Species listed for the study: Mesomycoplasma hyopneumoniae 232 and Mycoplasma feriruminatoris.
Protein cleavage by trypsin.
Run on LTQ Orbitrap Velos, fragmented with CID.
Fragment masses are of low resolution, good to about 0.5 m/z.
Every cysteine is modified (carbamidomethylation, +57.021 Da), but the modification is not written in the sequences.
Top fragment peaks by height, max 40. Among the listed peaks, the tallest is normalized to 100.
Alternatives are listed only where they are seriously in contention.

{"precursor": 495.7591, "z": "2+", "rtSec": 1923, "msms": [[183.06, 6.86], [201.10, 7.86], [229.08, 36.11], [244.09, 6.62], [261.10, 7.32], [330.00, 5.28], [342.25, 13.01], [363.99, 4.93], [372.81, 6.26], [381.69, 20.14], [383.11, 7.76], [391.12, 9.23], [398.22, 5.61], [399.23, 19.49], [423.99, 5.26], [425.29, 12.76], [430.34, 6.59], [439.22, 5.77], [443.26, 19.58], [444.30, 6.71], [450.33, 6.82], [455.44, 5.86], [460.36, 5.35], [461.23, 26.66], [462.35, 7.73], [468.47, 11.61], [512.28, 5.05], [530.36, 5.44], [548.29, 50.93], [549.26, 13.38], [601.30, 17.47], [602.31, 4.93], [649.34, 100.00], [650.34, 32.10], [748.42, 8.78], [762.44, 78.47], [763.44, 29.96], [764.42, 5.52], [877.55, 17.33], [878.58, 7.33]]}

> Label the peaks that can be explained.
461.23: y4; 548.29: y5 +S; 649.34: y6 +T; 762.44: y7 +I; 381.69: y7^2+; 877.55: y8 +D; 439.22: y8^2+; 229.08: b2 +ID; 342.25: b3 +I; 443.26: b4 +T; 425.29: b4-H2O; 512.28: b5-H2O; 201.10: a2; 462.35: y4 iso1; 549.26: y5 iso1; 650.34: y6 iso1; 763.44: y7 iso1; 878.58: y8 iso1

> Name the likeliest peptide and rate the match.
IDITSGQEK [0.99]

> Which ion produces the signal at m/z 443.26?
Assignment for m/z 443.26: b4, i.e. the first 4 residues (IDIT), charge 1+.